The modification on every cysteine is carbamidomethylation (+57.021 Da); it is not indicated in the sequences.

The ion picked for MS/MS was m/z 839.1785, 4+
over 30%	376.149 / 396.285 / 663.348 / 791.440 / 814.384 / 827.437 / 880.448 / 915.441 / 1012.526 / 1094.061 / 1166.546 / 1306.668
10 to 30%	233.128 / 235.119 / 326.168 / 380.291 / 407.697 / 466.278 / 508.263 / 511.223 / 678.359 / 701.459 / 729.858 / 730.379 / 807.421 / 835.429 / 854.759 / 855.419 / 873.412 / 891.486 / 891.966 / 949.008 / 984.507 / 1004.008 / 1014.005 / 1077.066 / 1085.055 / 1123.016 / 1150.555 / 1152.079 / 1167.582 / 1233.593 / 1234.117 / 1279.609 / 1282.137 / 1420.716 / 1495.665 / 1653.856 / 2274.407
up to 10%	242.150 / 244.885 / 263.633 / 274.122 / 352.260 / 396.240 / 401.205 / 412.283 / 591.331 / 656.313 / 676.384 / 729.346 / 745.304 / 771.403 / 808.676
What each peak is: y4 508.263; y7 +MQL 880.448; y11 1306.668; y14 +PHI 1653.856; y14 2+ 827.437; y15 2+ +E 891.966; y18 2+ +GAL 1012.526; y19 2+ +Y 1094.061; y22 3+ +PYD 854.759; b4 466.278; b6 +PD 678.359; b7 +L 791.440; y18-NH3 2+ 1004.008; y19-H2O 2+ 1085.055; int(GAL) 242.150; int(PYD) 376.149
Plausible peptides: {"KHSLPDLPYDYGALEPHINAQIMQLHHSK isolated at M+1": 0.90}
Mods: none
Chemical formula: C151H230N42O43S
Calculated mass: 3351.6823 Da
Matched intensity: 38%
Backbone bonds with an ion: 10 of 28
Neutral mass: 3352.685 Da (M+1 peak)
Residues whose order the peaks leave open: K1-L4, P5-D6, P8-D10, G12-L14, P16-I18, N19-I22, M23-L25, H26-K29

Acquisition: The specimen is from Homo sapiens. Peptides were fragmented with HCD.